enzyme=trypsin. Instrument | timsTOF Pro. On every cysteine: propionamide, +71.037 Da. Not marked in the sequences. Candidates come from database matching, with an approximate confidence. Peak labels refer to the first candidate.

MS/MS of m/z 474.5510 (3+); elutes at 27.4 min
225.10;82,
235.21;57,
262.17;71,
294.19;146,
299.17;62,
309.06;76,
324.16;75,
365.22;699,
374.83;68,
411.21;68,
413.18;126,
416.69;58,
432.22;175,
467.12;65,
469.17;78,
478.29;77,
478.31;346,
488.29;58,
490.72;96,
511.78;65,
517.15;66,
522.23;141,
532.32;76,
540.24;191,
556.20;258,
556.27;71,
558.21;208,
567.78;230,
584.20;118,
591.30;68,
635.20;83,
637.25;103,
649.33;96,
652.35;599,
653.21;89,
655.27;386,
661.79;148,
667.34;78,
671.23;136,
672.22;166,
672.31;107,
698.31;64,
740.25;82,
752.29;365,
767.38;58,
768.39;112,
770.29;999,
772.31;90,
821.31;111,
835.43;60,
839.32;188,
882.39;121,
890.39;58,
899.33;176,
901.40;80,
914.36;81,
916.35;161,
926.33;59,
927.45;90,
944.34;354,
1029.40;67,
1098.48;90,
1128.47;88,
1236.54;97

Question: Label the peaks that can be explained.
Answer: 294.19 (y2 +FK), 365.22 (y3 +A), 478.31 (y4 +L), 652.35 (y5 +C), 767.38 (y6 +D), 882.39 (y7 +D), 1098.48 (y9 +SE), 661.79 (y11^2 +SH), 324.16 (b3 +VSH), 411.21 (b4 +S), 540.24 (b5 +E), 655.27 (b6 +D), 770.29 (b7 +D), 944.34 (b8 +C), 1128.47 (b10 +LA), 522.23 (b5-H2O), 637.25 (b6-H2O), 752.29 (b7-H2O), 926.33 (b8-H2O), 916.35 (a8), 225.10 (internal-SH), 469.17 (internal-HSED)

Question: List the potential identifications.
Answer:
#1 VSHSEDDCLAFK [0.99]

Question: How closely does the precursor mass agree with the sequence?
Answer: Error in ppm: +1.3 (calculated m/z 474.5504).

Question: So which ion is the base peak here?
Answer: Ion: b7. m/z: 770.29. Corresponds to the first 7 residues (VSHSEDD), charge 1+.

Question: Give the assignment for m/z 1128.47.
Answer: The ion observed at m/z 1128.47 is b10. It represents the first 10 residues (VSHSEDDCLA), charge 1+.